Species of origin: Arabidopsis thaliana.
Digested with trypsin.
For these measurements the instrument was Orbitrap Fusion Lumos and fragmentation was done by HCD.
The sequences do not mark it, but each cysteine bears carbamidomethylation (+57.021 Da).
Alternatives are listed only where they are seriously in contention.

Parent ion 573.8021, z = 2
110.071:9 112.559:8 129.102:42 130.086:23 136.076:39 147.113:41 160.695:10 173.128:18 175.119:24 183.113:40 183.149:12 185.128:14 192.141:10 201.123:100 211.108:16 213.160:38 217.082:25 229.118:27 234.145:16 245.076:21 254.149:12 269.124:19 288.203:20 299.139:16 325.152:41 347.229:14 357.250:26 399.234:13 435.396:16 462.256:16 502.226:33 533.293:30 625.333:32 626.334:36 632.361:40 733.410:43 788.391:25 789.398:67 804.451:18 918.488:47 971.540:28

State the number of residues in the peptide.
The peptide is 11 residues long.

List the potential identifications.
EVNATVADLSK
Match confidence: confident, 99%
Not ruled out: none in contention

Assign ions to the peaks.
* 147.113 = y1
* 234.145 = y2
* 347.229 = y3
* 462.256 = y4
* 533.293 = y5
* 632.361 = y6
* 733.410 = y7
* 804.451 = y8
* 918.488 = y9
* 229.118 = b2
* 129.102 = y1-H2O
* 130.086 = y1-NH3
* 211.108 = b2-H2O
* 325.152 = b3-H2O
* 201.123 = a2
Probably mixed in: RLEPEYPLK (2+, m/z 572.82): y3 357.250, b3 399.234, b5 625.333, b6 788.391